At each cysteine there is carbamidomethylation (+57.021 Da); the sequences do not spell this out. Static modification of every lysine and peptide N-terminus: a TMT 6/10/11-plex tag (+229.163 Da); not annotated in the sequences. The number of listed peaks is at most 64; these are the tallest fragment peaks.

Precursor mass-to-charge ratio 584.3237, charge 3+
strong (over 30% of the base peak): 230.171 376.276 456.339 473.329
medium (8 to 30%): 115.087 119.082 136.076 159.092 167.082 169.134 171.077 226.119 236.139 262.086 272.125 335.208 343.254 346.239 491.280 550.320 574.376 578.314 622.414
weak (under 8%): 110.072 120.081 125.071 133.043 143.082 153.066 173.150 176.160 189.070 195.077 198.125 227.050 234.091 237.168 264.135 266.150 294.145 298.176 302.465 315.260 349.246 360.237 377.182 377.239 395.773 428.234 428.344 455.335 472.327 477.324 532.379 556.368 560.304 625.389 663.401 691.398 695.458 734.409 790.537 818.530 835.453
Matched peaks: 133.043: C(cam) immonium, 230.171: whole tag, 234.091: int TC-CO, 237.168: y2++, 262.086: int TC, 298.176: int PVT, 315.260: a1, 343.254: b1, 376.276: y1, 428.344: a2, 456.339: b2, 473.329: y2, 556.368: y3-H2O, 574.376: y3, 622.414: b4-H3PO4, 734.409: y4, 818.530: b6-H3PO4, 835.453: y5
First choice: LLPS(ph)PVTCTPK
Est. probability: 99%
Other candidates: none found
Mods: phosphorylation on S4; Monoisotopic mass: 1749.9506 Da; Precursor error: -0.8 ppm; Matched intensity: 57%; Bonds covered: 7 of 10; Source protein: Zinc finger protein 692 (ZNF692, Q9BU19); Species: Homo sapiens; Observed mass: 1749.949 Da

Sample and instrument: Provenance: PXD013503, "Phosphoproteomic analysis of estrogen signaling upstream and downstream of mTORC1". The sample was prepared from Homo sapiens. Sample conditions: strain: MCF-7; material: cells; mixed conditions: estrogen; estrogen plus rapamycin. Instrument of acquisition: Q Exactive.